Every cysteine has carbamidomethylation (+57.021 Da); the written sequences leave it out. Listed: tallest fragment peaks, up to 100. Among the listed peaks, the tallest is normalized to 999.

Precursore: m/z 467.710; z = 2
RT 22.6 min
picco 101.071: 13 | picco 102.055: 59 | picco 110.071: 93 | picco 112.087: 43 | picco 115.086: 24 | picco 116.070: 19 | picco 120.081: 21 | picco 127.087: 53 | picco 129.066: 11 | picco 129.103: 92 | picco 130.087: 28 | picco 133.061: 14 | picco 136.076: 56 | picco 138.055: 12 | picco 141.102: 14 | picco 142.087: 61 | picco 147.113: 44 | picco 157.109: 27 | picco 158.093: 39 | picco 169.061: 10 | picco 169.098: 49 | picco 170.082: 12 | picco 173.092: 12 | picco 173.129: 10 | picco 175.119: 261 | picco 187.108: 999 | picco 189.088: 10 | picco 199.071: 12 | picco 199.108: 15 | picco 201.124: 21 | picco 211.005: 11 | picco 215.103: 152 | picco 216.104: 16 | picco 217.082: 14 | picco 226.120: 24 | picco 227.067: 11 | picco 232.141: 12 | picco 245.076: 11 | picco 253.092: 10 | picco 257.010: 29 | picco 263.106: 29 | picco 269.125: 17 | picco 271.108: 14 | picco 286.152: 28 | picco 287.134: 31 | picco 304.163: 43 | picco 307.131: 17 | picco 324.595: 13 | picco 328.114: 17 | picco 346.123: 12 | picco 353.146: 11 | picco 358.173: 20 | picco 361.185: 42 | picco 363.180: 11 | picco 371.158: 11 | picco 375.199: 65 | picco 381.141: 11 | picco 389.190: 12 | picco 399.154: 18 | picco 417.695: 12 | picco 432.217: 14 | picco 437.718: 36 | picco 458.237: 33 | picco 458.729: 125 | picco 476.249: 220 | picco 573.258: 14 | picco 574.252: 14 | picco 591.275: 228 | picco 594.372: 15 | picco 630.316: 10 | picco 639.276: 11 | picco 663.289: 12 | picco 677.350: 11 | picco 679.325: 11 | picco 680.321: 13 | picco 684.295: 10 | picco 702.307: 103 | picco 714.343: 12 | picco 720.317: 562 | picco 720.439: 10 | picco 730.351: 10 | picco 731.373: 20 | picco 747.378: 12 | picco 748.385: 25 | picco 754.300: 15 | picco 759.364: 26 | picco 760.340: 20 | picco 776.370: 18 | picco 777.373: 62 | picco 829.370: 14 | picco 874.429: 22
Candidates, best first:
1. DVEDTAER, 99%
Mods: none; Explained intensity: 67%; Bonds covered: 6 of 7
Fragment annotation: 102.055 Imm-E, 112.087 Imm-R-NH3, 157.109 y1-H2O, 158.093 y1-NH3, 173.092 int. TA, 175.119 y1, 187.108 a2, 189.088 int. DT-CO, 199.071 int. DT-H2O, 215.103 b2, 217.082 int. DT, 227.067 int. ED-H2O, 245.076 int. ED, 286.152 y2-H2O, 287.134 y2-NH3, 304.163 y2, 328.114 int. EDT-H2O, 346.123 int. EDT, 358.173 y3-NH3, 375.199 y3, 458.237 y4-H2O, 476.249 y4, 573.258 y5-H2O, 574.252 y5-NH3, 591.275 y5, 702.307 y6-H2O, 720.317 y6

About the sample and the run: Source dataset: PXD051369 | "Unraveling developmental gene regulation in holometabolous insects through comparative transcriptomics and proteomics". The sample was sourced from Bombyx mori. Enzymatic digestion was performed using trypsin. Run on Orbitrap Exploris 480, fragmented with HCD.